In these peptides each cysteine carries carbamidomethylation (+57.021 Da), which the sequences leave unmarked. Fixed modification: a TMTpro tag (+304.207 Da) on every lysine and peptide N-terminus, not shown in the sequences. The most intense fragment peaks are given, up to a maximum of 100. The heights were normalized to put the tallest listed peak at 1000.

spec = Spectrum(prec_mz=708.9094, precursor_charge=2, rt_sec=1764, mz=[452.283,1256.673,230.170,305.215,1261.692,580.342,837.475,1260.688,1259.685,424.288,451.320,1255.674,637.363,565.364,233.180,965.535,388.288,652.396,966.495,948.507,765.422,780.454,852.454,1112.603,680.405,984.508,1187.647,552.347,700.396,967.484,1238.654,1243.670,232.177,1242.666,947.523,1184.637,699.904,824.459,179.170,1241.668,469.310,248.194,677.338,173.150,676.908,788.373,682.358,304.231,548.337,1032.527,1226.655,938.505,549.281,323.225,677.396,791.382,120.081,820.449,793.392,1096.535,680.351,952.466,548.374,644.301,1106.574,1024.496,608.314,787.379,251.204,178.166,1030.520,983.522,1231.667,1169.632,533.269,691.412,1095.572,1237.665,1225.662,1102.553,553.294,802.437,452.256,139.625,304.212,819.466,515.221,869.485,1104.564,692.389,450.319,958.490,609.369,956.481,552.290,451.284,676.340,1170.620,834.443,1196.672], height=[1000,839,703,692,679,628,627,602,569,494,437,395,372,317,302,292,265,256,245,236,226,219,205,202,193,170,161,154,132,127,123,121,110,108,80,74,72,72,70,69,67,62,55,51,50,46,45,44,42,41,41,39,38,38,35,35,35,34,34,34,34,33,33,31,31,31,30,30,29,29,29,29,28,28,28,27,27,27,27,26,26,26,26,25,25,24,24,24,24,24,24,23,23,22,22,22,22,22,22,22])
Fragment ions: b1 452.283 | cleaved tag 305.215 | b2 580.342 | y6 837.475 | a1 424.288 | y1 451.320 | b3 637.363 | y2 565.364 | y7 965.535 | y3 652.396 | b7 966.495 | y7-17 948.507 | b5 765.422 | y5 780.454 | b6 852.454 | a2 552.347 | parent-17(2+) 700.396 | y7-18 947.523 | parent-18(2+) 699.904 | a6 824.459 | y2-17 548.337 | a7 938.505 | immonium F 120.081 | y6-17 820.449 | y4-18 691.412 | y6-18 819.466 | y4-17 692.389 | a3 609.369 | b6-18 834.443
Suggested sequence: FQGAGSNK
P(correct): 99%
Elemental formula: C50[13C]14H103N13[15N]4O18
Precursor mass error: +1.7 ppm
Matched intensity: 48%
Bond coverage: 6 of 7
Organism: Homo sapiens
Measured neutral mass: 1415.804 Da

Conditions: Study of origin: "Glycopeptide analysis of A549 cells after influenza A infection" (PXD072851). Sample conditions: organism: Homo sapiens; influenza A virus; strain: A549; material: cells; fraction: F13. The proteins had been digested by trypsin. The experiment used HCD for fragmentation.